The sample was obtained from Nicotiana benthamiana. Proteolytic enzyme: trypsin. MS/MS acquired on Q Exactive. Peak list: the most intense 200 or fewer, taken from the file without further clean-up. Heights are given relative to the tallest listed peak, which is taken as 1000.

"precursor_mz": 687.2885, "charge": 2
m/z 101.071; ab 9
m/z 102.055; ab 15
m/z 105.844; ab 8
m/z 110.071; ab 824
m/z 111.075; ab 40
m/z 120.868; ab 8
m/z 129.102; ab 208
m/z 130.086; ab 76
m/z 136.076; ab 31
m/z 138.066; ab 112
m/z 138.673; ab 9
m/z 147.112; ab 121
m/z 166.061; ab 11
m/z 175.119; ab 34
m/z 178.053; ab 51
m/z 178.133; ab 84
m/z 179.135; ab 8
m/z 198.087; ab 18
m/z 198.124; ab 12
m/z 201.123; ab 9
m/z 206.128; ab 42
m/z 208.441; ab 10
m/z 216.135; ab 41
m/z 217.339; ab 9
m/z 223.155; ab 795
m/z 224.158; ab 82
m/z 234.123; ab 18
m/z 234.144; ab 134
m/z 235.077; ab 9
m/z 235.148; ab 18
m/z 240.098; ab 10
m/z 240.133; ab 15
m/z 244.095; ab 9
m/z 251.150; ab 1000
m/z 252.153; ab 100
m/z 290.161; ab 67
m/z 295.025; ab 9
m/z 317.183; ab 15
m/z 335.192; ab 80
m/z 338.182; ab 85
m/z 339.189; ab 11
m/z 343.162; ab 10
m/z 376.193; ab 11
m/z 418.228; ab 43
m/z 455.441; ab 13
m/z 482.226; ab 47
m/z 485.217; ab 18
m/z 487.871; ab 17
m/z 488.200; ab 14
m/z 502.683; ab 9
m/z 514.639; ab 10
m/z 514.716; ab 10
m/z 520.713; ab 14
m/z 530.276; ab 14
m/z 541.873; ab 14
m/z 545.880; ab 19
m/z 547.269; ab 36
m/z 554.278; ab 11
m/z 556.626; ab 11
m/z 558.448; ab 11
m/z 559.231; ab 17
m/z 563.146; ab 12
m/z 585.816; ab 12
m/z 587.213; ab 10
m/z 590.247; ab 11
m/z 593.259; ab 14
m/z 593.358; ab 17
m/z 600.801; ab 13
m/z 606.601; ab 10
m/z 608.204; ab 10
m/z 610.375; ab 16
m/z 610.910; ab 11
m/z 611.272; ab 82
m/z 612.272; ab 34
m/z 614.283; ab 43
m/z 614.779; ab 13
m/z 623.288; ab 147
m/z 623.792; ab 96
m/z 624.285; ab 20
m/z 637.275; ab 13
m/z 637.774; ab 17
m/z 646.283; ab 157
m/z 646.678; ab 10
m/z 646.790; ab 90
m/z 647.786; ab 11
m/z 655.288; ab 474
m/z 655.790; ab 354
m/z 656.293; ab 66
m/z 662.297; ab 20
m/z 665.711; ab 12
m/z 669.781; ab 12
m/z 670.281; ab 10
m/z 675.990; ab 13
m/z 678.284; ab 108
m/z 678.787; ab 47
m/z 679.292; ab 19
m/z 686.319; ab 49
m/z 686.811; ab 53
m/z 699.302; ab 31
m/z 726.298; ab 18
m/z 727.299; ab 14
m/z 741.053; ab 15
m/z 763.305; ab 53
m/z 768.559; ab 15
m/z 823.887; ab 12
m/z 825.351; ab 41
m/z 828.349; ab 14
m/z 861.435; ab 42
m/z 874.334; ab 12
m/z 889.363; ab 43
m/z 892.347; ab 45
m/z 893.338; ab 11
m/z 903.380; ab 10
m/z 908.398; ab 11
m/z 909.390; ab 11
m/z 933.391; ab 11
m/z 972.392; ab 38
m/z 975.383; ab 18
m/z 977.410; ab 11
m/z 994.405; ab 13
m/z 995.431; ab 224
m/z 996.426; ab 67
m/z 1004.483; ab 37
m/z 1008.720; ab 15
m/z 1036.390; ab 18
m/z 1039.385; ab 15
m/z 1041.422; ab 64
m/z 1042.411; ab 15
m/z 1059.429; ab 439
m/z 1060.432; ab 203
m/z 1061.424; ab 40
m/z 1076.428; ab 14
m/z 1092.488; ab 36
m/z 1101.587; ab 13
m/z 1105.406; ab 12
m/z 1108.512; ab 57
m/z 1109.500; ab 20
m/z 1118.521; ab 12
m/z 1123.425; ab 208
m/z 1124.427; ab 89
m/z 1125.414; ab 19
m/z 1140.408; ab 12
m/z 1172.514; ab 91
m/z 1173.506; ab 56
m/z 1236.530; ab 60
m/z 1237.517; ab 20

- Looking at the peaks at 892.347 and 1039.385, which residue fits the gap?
  Gap 147.038: methionine (M) with oxidation, residue mass 147.035.

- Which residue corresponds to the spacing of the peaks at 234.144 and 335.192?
  The gap amounts to 101.048; the matching residue is threonine (T) at residue mass 101.048.

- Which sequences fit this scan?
  HLSM(+15.99)YDEM(+15.99)TSK (very high, 99%)

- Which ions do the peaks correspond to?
  102.06  E immonium
110.07  H immonium
111.08  H immonium isotope
129.10  y_1-H2O
130.09  y_1-NH3
136.08  Y immonium
147.11  y_1
201.12  LS internal
216.14  y_2-H2O
223.16  a_2
224.16  a_2 isotope
234.14  y_2
235.08  SM(+15.99) internal
235.15  y_2 isotope
251.15  b_2
252.15  b_2 isotope
317.18  y_3-H2O
335.19  y_3
338.18  b_3
339.19  b_3 isotope
418.23  y_4-CH4SO
482.23  y_4
485.22  b_4
547.27  y_5-CH4SO
593.26  y_5-H2O
611.27  y_5
612.27  y_5 isotope
655.29  precursor-CH4SO(2+)
655.79  precursor-CH4SO(2+) isotope
656.29  precursor-CH4SO(2+) 2nd isotope
662.30  y_6-CH4SO
678.28  precursor-H2O(2+)
678.79  precursor-H2O(2+) isotope
679.29  precursor-H2O(2+) 2nd isotope
726.30  y_6
727.30  y_6 isotope
763.31  b_6
828.35  b_7-CH4SO
874.33  b_7-H2O
889.36  y_7
892.35  b_7
972.39  y_8-CH4SO
975.38  b_8-CH4SO
1036.39  y_8
1039.39  b_8
1059.43  y_9-CH4SO
1060.43  y_9-CH4SO isotope
1076.43  b_9-CH4SO
1105.41  y_9-H2O
1123.43  y_9
1124.43  y_9 isotope
1172.51  y_10-CH4SO

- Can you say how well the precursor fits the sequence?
  Calc. m/z 687.2892, error -1.1 ppm.